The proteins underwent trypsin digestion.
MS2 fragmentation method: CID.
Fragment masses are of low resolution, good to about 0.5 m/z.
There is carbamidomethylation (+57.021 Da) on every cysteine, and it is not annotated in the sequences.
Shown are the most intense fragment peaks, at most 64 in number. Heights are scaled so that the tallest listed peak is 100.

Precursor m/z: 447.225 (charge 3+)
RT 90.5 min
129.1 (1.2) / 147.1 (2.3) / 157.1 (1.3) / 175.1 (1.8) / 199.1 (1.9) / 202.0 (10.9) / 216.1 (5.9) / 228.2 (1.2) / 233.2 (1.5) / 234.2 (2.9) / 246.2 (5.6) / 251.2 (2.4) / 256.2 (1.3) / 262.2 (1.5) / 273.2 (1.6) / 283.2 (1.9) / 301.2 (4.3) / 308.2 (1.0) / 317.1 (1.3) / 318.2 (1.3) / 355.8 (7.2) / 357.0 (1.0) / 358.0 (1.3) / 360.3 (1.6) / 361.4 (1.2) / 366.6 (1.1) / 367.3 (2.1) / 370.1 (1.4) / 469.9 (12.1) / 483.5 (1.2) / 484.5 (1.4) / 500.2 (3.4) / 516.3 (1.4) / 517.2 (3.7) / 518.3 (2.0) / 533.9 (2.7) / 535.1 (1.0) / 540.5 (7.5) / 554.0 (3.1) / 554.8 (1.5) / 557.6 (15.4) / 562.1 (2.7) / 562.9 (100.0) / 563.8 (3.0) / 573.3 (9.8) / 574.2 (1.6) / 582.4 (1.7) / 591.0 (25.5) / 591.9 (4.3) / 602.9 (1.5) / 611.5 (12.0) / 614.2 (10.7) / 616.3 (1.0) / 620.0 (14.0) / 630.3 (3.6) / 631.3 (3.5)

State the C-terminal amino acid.
That is arginine (R).

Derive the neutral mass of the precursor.
Result 1338.653 Da; calc: (m/z − 1.00728) × 3.

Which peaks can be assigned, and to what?
- 216.1: b2
- 355.8: y6++
- 367.3: y3-H2O
- 500.2: b4-NH3
- 517.2: b4
- 562.9: y9++
- 573.3: y5
- 574.2: y5 isotope
- 620.0: y10++
- 630.3: b5

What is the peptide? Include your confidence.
{"TNWDLHGMPIR": "99%"}

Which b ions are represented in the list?
b2, b4 and b5.

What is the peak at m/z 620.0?
m/z 620.0 is due to y10++, that is, the last 10 residues (NWDLHGMPIR), charge 2+.

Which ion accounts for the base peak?
m/z 562.9 is assigned as y9++, that is, the last 9 residues (WDLHGMPIR), charge 2+.

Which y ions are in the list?
y5, y6, y9 and y10.